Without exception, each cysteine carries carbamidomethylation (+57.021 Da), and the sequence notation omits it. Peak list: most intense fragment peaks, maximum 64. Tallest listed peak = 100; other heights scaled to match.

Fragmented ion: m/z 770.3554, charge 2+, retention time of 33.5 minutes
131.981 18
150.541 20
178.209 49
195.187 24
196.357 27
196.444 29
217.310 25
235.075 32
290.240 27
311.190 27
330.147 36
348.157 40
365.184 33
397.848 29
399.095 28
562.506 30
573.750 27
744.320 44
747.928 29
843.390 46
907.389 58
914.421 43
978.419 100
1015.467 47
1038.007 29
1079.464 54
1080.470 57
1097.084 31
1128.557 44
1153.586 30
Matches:
1. ISM(ox)LTAYDYTM(ox)AK, 99%
PTMs: oxidation on M3 and oxidation on M11
Elemental formula: C67H106N14O23S2
Bond coverage: 6 of 12
Protein: 3-methyl-2-oxobutanoate hydroxymethyltransferase (panB, A5FAQ5)
Position in protein: 26-38
Organism: Flavobacterium johnsoniae
Neutral mass: 1538.696 Da
Ions assigned: {"330.147": "b_3-H2O+", "348.157": "b_3+", "365.184": "y_3+", "744.320": "y_6+", "843.390": "y_7-CH4SO+", "907.389": "y_7+", "914.421": "y_8-CH4SO+", "978.419": "y_8+", "1015.467": "y_9-CH4SO+", "1079.464": "y_9+", "1080.470": "y_9+ M+1", "1128.557": "y_10-CH4SO+"}

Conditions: Taxonomy: Flavobacterium johnsoniae UW101. Experimental condition: strain: UW101; extract: SDS-PAGE gel bands, trypsin digest. The protease here was trypsin. Spectrometer: Orbitrap Fusion Lumos.